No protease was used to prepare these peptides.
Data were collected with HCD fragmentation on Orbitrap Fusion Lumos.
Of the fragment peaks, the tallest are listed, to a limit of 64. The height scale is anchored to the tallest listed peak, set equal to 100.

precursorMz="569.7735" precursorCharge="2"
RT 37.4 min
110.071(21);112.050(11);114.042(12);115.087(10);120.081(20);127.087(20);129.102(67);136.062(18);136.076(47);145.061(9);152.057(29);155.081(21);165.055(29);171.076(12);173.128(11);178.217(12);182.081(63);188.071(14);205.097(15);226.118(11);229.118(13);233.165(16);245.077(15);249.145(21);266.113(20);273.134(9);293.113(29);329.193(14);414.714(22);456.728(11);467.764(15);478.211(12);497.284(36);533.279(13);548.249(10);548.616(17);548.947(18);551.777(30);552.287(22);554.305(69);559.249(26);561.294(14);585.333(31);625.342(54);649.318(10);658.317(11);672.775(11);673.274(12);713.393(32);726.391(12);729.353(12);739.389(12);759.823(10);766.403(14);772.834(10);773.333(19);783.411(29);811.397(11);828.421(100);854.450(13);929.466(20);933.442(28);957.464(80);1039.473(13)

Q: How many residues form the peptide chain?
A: The peptide has 9 residues.

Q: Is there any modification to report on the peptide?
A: Modifications to report: none.

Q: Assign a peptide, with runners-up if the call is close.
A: VSRLEQDEY
Confidence in the match: 99%
Other contenders: nothing close

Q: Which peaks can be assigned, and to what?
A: 182.081: y1 | 1039.473: y8 | 585.333: b5 | 713.393: b6 | 828.421: b7 | 414.714: b7²⁺ | 957.464: b8 | 293.113: y2-H2O | 811.397: b7-NH3 | 929.466: a8 | 136.076: immonium Y

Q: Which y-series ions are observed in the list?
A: y1 and y8.